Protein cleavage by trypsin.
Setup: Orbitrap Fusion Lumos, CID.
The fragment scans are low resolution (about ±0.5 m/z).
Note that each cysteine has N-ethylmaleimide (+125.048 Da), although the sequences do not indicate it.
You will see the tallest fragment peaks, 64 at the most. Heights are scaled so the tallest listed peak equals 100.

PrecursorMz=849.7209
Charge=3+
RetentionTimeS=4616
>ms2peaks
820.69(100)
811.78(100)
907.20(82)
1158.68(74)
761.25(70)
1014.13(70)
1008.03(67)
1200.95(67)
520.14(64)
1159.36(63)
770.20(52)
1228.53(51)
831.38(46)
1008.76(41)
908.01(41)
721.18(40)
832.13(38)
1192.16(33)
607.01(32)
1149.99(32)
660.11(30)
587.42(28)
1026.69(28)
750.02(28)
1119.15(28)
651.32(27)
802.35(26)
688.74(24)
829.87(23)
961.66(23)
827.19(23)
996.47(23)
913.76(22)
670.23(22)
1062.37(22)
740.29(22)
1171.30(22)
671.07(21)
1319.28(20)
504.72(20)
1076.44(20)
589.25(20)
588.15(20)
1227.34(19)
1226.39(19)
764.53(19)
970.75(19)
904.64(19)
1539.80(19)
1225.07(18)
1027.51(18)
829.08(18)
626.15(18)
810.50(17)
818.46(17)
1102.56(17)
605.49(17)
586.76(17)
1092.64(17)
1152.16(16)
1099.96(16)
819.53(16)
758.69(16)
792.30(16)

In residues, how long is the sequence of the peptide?
22 residues.

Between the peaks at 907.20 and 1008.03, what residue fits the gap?
Here the gap is 100.83, a match for threonine (T) with its residue mass of 101.05.

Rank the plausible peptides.
VMTYDLHGSWEGYTGENSPLYK, probability 0.99

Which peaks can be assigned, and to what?
820.69 [b14^2]; 811.78 [b14-H2O^2]; 907.20 [y8]; 1158.68 [y20^2]; 761.25 [b13-H2O^2]; 1014.13 [b18^2]; 1008.03 [y9]; 1200.95 [b21^2]; 520.14 [y4]; 770.20 [b13^2]; 1228.53 [y11]; 908.01 [y8 M+1]; 721.18 [y6]; 607.01 [y5]; 660.11 [b11^2]; 1026.69 [y18^2]; 651.32 [b11-H2O^2]; 688.74 [b12^2]; 913.76 [b16^2]; 1171.30 [y10]; 1319.28 [b11]; 504.72 [y9^2]; 589.25 [y5-H2O]; 970.75 [b17^2]